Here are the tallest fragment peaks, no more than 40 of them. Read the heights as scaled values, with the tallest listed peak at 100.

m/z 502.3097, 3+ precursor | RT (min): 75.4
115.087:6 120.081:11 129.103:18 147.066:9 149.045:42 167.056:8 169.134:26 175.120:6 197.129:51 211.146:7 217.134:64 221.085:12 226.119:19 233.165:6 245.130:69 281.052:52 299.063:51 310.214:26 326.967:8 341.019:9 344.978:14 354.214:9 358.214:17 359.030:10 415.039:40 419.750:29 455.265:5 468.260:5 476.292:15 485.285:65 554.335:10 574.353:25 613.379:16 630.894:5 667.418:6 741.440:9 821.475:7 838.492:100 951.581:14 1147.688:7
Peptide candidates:
1. PFLPVLPQKPGGVR 99%
Chemical formula: C72H117N19O16
Theoretical neutral mass: 1503.8926 Da
Bonds covered: 9 of 13
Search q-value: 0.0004
Species: Saccharomyces cerevisiae
Observed mass: 1503.907 Da
Assigned peaks: 175.120 y1+, 485.285 y5+, 613.379 y6+, 741.440 y7+, 838.492 y8+, 419.750 y8++, 951.581 y9+, 476.292 y9++, 574.353 y11++, 630.894 y12++, 245.130 b2+, 358.214 b3+, 455.265 b4+, 554.335 b5+, 667.418 b6+, 468.260 y5-NH3+, 217.134 a2+, 169.134 internal-PV-CO, 197.129 internal-PV, 211.146 internal-LP, 226.119 internal-PQ, 310.214 internal-LPV, 354.214 internal-PQK, 120.081 Imm-F

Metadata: Origin (species): Saccharomyces cerevisiae. Recorded for this sample: material: mitochondria; genotype: wild type; method: Orbitrap Exploris 480, DDA positive mode. Proteolytic enzyme: trypsin. Fragmentation method: HCD.